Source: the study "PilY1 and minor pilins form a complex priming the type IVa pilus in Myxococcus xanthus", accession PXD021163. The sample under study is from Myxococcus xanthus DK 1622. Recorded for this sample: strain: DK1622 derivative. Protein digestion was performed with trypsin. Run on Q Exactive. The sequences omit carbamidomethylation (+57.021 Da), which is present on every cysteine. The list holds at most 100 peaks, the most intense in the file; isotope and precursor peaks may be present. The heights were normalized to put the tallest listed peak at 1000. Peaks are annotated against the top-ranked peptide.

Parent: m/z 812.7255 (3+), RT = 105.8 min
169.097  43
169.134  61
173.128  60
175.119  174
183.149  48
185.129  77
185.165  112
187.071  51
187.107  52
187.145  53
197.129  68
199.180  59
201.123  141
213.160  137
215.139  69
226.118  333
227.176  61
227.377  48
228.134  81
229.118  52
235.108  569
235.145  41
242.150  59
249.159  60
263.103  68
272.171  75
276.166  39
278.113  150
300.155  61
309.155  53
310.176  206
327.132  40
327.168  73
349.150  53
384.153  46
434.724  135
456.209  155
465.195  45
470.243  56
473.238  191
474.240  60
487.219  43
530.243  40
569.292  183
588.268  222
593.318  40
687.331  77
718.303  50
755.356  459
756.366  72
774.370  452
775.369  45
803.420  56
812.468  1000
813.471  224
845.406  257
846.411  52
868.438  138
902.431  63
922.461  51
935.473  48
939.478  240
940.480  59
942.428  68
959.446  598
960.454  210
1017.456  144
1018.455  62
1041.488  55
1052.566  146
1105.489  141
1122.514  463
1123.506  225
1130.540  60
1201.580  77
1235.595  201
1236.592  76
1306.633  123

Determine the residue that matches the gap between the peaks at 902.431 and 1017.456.
The spacing comes out at 115.025. That corresponds to aspartate (D), residue mass 115.027.

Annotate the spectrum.
- 310.18: y2 +YK
- 473.24: y3 +Y
- 588.27: y4 +D
- 687.33: y5 +V
- 774.37: y6 +S
- 845.41: y7 +A
- 959.45: y8 +N
- 1122.51: y9 +Y
- 1235.60: y10 +L
- 1306.63: y11 +A
- 263.10: b2 +DF
- 718.30: b6
- 902.43: b8 +IA
- 1017.46: b9 +D
- 1130.54: b10 +L
- 1201.58: b11 +A
- 456.21: y3-NH3
- 942.43: y8-NH3
- 1105.49: y9-NH3
- 235.11: a2
- 169.10: SV-H2O internal
- 185.13: IA internal
- 187.07: AD internal
- 187.11: SV internal
- 201.12: DL-CO internal
- 226.12: PQ internal
- 229.12: DL internal
- 278.11: YN internal
- 300.16: IAD internal
- 309.16: PQT-H2O internal
- 327.13: YY internal
- 327.17: PQT internal
- 349.15: YNA internal
- 465.20: SVDY internal
- 569.29: PQTEI internal
- 474.24: y3 iso1
- 775.37: y6 iso1
- 846.41: y7 iso1
- 960.45: y8 iso1
- 1018.46: b9 iso1
- 1236.59: y10 iso1

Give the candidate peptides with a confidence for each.
  DFPQTEIADLALYNASVDYYK (99%)